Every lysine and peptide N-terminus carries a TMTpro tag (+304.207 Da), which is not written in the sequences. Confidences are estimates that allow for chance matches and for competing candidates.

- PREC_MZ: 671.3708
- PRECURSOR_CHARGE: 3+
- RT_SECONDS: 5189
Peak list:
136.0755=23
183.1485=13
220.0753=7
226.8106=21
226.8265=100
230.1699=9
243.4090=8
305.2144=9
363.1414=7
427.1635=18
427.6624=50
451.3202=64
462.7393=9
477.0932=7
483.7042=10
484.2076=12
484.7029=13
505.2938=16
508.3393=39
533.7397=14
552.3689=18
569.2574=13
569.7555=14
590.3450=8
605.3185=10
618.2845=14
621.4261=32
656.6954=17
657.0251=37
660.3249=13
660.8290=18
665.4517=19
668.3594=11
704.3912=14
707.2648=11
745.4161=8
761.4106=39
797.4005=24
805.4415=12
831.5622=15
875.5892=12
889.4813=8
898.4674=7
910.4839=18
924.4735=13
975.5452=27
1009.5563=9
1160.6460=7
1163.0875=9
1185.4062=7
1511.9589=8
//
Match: GDIGNYLGLTVETISR (90%)
Modified residues: only the fixed ones
Error: -0.2 ppm
Explained intensity: 17%
Bonds covered: 7 of 15
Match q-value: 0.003
Identified fragments: imm. Y at 136.0755 | whole tag at 305.2144 | b3 at 590.3450 | y5 at 605.3185 | y6 at 704.3912 | b5 at 761.4106 | y7 at 805.4415 | b6 at 924.4735 | y9 at 975.5452

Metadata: The enzyme used for digestion was trypsin. Instrument | Orbitrap Fusion Lumos.